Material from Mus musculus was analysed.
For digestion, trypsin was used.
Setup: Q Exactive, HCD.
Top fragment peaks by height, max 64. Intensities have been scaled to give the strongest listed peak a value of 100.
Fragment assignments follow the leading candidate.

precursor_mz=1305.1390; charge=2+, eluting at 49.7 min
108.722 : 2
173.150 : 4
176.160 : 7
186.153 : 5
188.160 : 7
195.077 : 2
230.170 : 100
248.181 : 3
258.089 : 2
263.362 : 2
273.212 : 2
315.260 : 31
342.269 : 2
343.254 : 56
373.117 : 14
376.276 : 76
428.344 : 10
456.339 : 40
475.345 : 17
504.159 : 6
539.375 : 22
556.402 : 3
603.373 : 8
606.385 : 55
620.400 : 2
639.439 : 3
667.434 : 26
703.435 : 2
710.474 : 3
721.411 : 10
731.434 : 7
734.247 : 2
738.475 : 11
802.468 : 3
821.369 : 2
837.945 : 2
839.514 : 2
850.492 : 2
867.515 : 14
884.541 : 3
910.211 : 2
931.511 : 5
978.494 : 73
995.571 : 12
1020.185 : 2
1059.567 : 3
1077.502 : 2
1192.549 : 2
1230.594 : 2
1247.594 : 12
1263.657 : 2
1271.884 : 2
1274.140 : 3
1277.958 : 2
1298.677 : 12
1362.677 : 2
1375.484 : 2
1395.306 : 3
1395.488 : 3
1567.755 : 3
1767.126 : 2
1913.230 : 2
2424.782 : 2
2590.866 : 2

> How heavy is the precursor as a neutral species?
It comes to 2608.263 Da, via (m/z − 1.00728) × 2.

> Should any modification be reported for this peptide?
The answer is yes: a TMT 6/10/11-plex tag on the N-terminus, oxidation on M3, carbamidomethylation on C15 and a TMT 6/10/11-plex tag on K19.

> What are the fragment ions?
intact tag 230.170 | internal-PC[+57.0215] 258.089 | a1 315.260 | b1 343.254 | internal-DPC[+57.0215] 373.117 | y1 376.276 | a2 428.344 | b2 456.339 | y2 475.345 | internal-PC[+57.0215]DM 504.159 | b3-CH4SO 539.375 | b3 603.373 | y3 606.385 | b4-CH4SO 667.434 | a4 703.435 | y4 721.411 | b4 731.434 | b5-CH4SO 738.475 | b5 802.468 | b6-CH4SO 867.515 | b6 931.511 | y6 978.494 | b7-CH4SO 995.571 | b7 1059.567 | y9 1247.594 | b10-CH4SO 1298.677 | b10 1362.677

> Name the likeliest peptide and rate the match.
[+229.1629]-LLM[+15.9949]QAEQTSDGPDPC[+57.0215]DMVK[+229.1629] - very high

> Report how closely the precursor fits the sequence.
Expected m/z 1305.1367; deviation +1.8 ppm.

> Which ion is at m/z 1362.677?
m/z 1362.677 corresponds to b10, i.e. the first 10 residues (LLMQAEQTSD), charge 1+.

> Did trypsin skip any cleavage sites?
Zero missed sites.

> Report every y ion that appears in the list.
y1, y2, y3, y4, y6 and y9.